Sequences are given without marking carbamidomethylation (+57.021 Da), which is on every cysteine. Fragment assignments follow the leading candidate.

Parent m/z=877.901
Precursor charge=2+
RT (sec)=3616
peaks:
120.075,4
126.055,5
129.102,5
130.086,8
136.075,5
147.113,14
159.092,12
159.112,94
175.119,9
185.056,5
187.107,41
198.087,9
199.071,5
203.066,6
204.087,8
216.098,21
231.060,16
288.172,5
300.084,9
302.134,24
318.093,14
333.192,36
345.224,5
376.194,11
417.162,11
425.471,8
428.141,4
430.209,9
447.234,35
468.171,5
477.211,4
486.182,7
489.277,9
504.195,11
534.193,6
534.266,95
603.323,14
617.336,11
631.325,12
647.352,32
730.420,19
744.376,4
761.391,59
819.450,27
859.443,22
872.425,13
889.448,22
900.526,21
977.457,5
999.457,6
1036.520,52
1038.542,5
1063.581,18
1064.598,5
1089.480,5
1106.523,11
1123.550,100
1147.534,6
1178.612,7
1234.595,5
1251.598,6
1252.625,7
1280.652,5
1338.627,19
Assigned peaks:
147.113	y1 +K
333.192	y2 +W
447.234	y3 +N
534.266	y4 +S
647.352	y5 +L
761.391	y6 +N
889.448	y7 +Q
1036.520	y8 +F
1123.550	y9 +S
1251.598	y10 +Q
187.107	b2 +SV
302.134	b3 +D
417.162	b4 +D
504.195	b5 +S
129.102	y1-H2O
130.086	y1-NH3
430.209	y3-NH3
872.425	y7-NH3
1106.523	y9-NH3
486.182	b5-H2O
159.112	a2
185.056	DS-H2O internal
198.087	SQ-H2O internal
203.066	DS internal
216.098	SQ internal
231.060	DD internal
300.084	DDS-H2O internal
318.093	DDS internal
477.211	SFQN internal
159.092	immonium W
Leading candidate: SVDDSQSFQNLSNWK (very strong, 99%)
PTMs: none | Bond coverage: 13 of 14 | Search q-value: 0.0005 | Precursor neutral mass: 1753.787 Da | Termini: one end was not made by the enzyme | Residues the ladder does not order: S1-V2

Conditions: Species listed for the study: Homo sapiens and Mus musculus. Digested with trypsin. Tandem mass spectra were obtained on Q Exactive.